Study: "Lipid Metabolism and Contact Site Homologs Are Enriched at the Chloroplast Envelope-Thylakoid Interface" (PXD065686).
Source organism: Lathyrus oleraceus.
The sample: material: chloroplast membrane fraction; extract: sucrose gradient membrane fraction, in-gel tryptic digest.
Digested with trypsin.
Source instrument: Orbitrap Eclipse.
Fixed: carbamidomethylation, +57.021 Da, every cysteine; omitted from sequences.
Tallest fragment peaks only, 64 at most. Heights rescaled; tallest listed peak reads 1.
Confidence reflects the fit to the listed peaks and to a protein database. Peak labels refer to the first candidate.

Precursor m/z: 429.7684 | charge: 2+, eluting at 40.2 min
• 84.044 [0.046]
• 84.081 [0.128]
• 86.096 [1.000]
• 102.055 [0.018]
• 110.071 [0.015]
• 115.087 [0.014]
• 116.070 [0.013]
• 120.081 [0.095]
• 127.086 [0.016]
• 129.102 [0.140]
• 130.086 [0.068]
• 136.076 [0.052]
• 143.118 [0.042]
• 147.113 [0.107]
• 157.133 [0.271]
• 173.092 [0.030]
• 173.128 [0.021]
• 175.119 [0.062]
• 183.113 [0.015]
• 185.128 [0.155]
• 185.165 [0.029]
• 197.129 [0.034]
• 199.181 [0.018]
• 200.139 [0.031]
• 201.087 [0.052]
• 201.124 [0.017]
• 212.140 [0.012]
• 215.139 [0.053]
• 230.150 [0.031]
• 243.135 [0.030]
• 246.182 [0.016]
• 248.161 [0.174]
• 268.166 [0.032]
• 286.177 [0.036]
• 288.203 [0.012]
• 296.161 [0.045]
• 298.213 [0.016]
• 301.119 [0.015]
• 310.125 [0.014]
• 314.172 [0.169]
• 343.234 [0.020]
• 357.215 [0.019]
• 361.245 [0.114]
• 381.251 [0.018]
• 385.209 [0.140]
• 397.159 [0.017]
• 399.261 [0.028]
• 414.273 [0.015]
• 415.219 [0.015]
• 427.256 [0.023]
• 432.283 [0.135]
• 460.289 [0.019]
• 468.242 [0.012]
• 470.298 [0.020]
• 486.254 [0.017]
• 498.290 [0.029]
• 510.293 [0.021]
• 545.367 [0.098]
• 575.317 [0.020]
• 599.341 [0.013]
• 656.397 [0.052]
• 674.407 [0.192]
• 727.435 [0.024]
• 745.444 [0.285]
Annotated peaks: 147.11 y1; 248.16 y2; 361.25 y3; 432.28 y4; 545.37 y5; 674.41 y6; 745.44 y7; 185.13 b2; 314.17 b3; 427.26 b4; 498.29 b5; 129.10 y1-H2O; 130.09 y1-NH3; 230.15 y2-H2O; 343.23 y3-H2O; 414.27 y4-H2O; 656.40 y6-H2O; 727.44 y7-H2O; 296.16 b3-H2O; 157.13 a2; 286.18 a3; 399.26 a4; 470.30 a5; 173.09 int(AE-CO); 197.13 int(LT-H2O); 201.09 int(AE); 215.14 int(LT); 243.14 int(EI); 298.21 int(IAL); 385.21 int(AEIA); 84.04 Imm-E-H2O; 84.08 Imm-K-NH3; 86.10 Imm-L/I; 102.06 Imm-E
Match: IAEIALTK
Confidence in the match: 0.99
Precursor mass error: +0.0 ppm; Explained intensity: 84%; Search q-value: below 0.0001; Species: Pisum sativum; Order not shown by the fragments: none